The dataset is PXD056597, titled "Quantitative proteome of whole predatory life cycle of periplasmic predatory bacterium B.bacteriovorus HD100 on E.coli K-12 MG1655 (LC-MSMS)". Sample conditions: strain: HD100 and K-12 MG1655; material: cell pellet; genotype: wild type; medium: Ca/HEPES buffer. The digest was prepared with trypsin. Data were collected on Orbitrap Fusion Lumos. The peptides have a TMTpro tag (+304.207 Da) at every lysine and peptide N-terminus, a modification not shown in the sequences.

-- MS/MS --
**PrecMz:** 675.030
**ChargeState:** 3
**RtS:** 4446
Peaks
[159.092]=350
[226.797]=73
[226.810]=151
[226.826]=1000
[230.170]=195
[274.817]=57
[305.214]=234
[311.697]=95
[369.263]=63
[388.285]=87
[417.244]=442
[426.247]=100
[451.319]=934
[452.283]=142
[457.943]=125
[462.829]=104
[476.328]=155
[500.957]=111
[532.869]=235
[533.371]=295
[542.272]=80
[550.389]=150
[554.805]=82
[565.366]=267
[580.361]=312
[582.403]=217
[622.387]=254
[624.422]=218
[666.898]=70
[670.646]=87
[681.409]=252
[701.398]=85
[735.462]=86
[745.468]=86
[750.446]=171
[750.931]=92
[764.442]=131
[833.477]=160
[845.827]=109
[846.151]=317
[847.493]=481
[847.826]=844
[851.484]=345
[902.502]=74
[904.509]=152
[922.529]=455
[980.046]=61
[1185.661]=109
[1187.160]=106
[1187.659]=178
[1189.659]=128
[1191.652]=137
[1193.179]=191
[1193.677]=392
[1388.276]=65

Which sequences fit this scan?
FLGQTAWSM(+15.99)TEK
Match probability: 99%

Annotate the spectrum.
159.092 (imm. W), 305.214 (cleaved tag), 451.319 (y1), 452.283 (b1), 542.272 (y6-H2O^2+), 565.366 (b2), 580.361 (y2), 622.387 (b3), 681.409 (y3), 750.446 (b4), 764.442 (y4-CH4SO), 833.477 (b5-H2O), 851.484 (y5-CH4SO), 922.529 (b6)

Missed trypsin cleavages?
None.